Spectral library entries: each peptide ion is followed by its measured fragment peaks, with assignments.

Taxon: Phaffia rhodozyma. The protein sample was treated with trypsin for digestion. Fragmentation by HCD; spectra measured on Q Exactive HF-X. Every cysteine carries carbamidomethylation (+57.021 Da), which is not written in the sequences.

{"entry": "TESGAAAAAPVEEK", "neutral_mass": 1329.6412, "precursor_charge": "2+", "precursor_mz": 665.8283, "peakList": [[129.07, 39], [136.08, 32], [147.08, 16], [157.13, 11], [171.08, 7], [175.12, 25], [185.13, 8], [203.10, 41, "a2"], [212.10, 14], [216.10, 11, "int SGA"], [223.07, 8], [231.10, 45, "b2"], [237.12, 10], [240.10, 81], [241.08, 10], [249.16, 10], [258.11, 22], [262.15, 88], [265.12, 8], [272.17, 19], [283.14, 12], [311.13, 100], [318.13, 8, "b3"], [329.14, 17], [377.18, 14], [387.19, 7, "y3-H2O"], [396.22, 14], [424.22, 15], [428.18, 8, "b5-H2O"], [459.22, 8], [499.21, 8, "b6-H2O"], [508.26, 9], [514.24, 25], [537.25, 10], [553.32, 10], [560.27, 9], [576.29, 67], [592.77, 10], [601.32, 52, "y5"], [601.77, 11], [636.28, 8], [643.28, 11], [645.29, 37], [648.25, 8], [672.36, 25, "y6"], [686.80, 9], [695.81, 47], [730.31, 28], [743.39, 37, "y7"], [768.34, 8], [768.84, 8], [777.34, 40], [814.43, 35, "y8"], [831.36, 47], [833.89, 9], [869.41, 8], [885.47, 34, "y9"], [906.49, 11], [956.51, 9, "y10"], [963.51, 15], [1013.53, 12, "y11"], [1073.50, 19], [1100.56, 30, "y12"], [1289.57, 16]]}
Match confidence: 0.99

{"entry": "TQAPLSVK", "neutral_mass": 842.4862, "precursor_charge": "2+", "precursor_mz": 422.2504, "peakList": [[110.07, 45], [119.08, 59], [120.08, 8], [129.10, 76, "y1-H2O"], [130.09, 13, "y1-NH3"], [136.08, 26], [147.11, 27, "y1"], [155.09, 12], [166.09, 7], [169.10, 6], [173.13, 92], [175.12, 16], [183.15, 5], [186.09, 12], [195.08, 32], [201.12, 18], [211.14, 6], [212.10, 10, "b2-H2O"], [230.11, 69, "b2"], [235.12, 11], [239.15, 7], [240.13, 7], [246.18, 8, "y2"], [248.11, 7], [249.10, 20], [257.16, 9], [266.12, 81], [272.18, 18, "y5++"], [280.16, 8, "int PLS-H2O"], [285.16, 15], [288.11, 7], [298.18, 10, "int PLS"], [301.15, 11, "b3"], [305.14, 32], [323.15, 64], [333.21, 25, "y3"], [351.20, 7], [359.18, 8], [362.69, 6], [362.72, 19, "y7-H2O++"], [369.21, 9, "int APLS"], [379.23, 8], [381.22, 14], [383.21, 29], [394.22, 78], [401.71, 7], [402.22, 10], [409.23, 10], [410.72, 19], [411.22, 35], [439.84, 8], [446.30, 6, "y4"], [450.27, 10], [468.28, 7], [543.35, 60, "y5"], [596.38, 7, "y6-H2O"], [597.29, 9], [601.33, 19], [614.39, 100, "y6"], [723.38, 6], [724.38, 10], [725.42, 22, "y7-NH3"], [820.43, 12], [821.43, 21]]}
Match confidence: 0.99

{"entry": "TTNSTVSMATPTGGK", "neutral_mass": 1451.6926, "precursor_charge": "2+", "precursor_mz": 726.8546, "peakList": [[119.69, 5], [129.10, 11, "y1-H2O"], [130.09, 11, "y1-NH3"], [136.08, 5], [144.58, 5], [147.11, 8, "y1"], [155.08, 7], [157.10, 8], [174.09, 6, "int NS-CO"], [175.11, 23, "a2"], [175.12, 5], [178.37, 5], [178.80, 5], [184.07, 5, "int NS-H2O"], [185.09, 14, "b2-H2O"], [202.08, 13, "int NS"], [203.10, 24, "b2"], [215.14, 7], [216.10, 8, "int TN"], [217.73, 9], [256.13, 5, "int PTG"], [261.16, 13, "y3"], [267.11, 7], [272.16, 5], [285.12, 18], [288.13, 7], [299.13, 9, "b3-H2O"], [317.15, 7, "b3"], [362.20, 5, "y4"], [384.19, 9], [386.17, 8, "b4-H2O"], [387.19, 9], [404.18, 7, "b4"], [441.25, 9, "y5-H2O"], [451.20, 5], [451.23, 6], [459.26, 100, "y5"], [469.20, 16], [485.24, 5], [487.21, 12, "b5-H2O"], [516.27, 10], [518.29, 5], [520.25, 5], [556.27, 12], [557.26, 21], [560.30, 26, "y6"], [568.27, 9], [586.28, 5, "b6-H2O"], [612.33, 8], [631.34, 26, "y7"], [662.34, 7], [762.38, 22, "y8"], [831.40, 7, "y9-H2O"], [849.41, 100, "y9"], [902.07, 6], [948.48, 42, "y10"], [1027.46, 8], [1049.53, 30, "y11"], [1084.49, 7], [1136.56, 17, "y12"], [1137.55, 5], [1181.34, 5], [1182.48, 5], [1250.61, 13, "y13"]]}
Match confidence: 0.99

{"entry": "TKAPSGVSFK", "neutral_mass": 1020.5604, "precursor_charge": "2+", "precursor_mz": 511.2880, "peakList": [[110.07, 19], [120.08, 8, "Imm-F"], [129.10, 93, "y1-H2O"], [130.09, 11, "y1-NH3"], [133.04, 6], [136.08, 20], [143.12, 9], [147.11, 15, "y1"], [155.12, 6], [156.08, 3], [159.09, 3], [171.08, 4], [171.11, 5], [186.12, 4], [193.10, 5], [198.09, 4], [199.11, 4], [212.14, 8, "b2-H2O"], [224.11, 3], [228.13, 16], [230.15, 33, "b2"], [235.08, 24], [244.13, 4, "int SGV"], [251.15, 4], [252.11, 100], [260.20, 11], [266.15, 4], [283.18, 10, "b3-H2O"], [301.19, 23, "b3"], [307.14, 7], [320.17, 4], [341.18, 5, "int PSGV"], [347.18, 8], [348.17, 13], [361.20, 4, "y7++"], [365.19, 74], [381.21, 12, "y3"], [384.13, 4], [397.25, 9], [398.15, 6], [412.22, 4], [459.23, 5], [460.76, 4, "y9++"], [476.26, 8], [477.25, 5], [482.27, 10], [494.27, 54], [537.30, 5, "y5"], [541.24, 4], [556.81, 6], [624.33, 6, "y6"], [636.32, 5], [645.34, 8], [688.38, 5], [716.37, 11], [721.39, 63, "y7"], [750.34, 6], [751.35, 10], [774.41, 4, "y8-H2O"], [792.42, 59, "y8"], [848.41, 4], [850.42, 4], [876.40, 4], [907.44, 11]]}
Match confidence: 0.99